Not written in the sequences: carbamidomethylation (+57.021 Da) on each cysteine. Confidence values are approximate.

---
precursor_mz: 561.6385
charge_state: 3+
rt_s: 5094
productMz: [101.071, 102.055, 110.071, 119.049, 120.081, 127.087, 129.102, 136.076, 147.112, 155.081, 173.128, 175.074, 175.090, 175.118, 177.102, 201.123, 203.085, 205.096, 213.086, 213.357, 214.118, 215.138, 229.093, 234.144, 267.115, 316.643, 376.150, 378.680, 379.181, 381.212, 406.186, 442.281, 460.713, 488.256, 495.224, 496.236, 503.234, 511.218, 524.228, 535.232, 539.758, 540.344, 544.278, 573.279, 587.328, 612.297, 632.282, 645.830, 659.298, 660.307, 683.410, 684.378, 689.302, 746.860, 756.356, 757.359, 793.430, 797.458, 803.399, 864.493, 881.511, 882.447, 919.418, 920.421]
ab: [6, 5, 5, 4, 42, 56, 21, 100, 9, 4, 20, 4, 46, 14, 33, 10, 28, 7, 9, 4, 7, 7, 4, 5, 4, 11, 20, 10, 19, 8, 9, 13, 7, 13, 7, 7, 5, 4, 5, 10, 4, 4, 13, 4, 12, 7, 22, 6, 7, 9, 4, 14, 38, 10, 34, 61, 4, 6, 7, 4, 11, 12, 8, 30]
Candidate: KLGLQLNNLGPEACR
Confidence: highly likely
Alternatives: none
PTMs: only the fixed ones | Formula: C71H123N23O22S | Calculated mass: 1681.8934 Da | Explained intensity: 14% | Protein match: NLR family member X1 (Nlrx1, Q3TL44) | Position in protein: 754-768 | Precursor neutral mass: 1681.894 Da | Residues whose order the peaks leave open: K1-Q5, L6-N8, A13-C14
Fragment assignments: 101.07 is Q immonium | 102.06 is E immonium | 175.12 is y1 | 316.64 is y5++ | 406.19 is y3 | 535.23 is y4 | 540.34 is b5 | 632.28 is y5 | 689.30 is y6 | 864.49 is b8-NH3 | 881.51 is b8
Probably mixed in: AMYPDYFSK (2+), giving 147.11 is y1 | 203.09 is b2 | 234.14 is y2 | 381.21 is y3 | 544.28 is y4 | 659.30 is y5 | 756.36 is y6 | 919.42 is y7

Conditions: Sample source (organism): Mus musculus. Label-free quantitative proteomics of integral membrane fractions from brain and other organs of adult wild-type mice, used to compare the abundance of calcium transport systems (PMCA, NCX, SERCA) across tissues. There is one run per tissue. The sample: genotype: wild type; material: kidney; extract: integral membrane fraction (carbonate-extracted); time: adult. Peptides were produced with trypsin as the protease.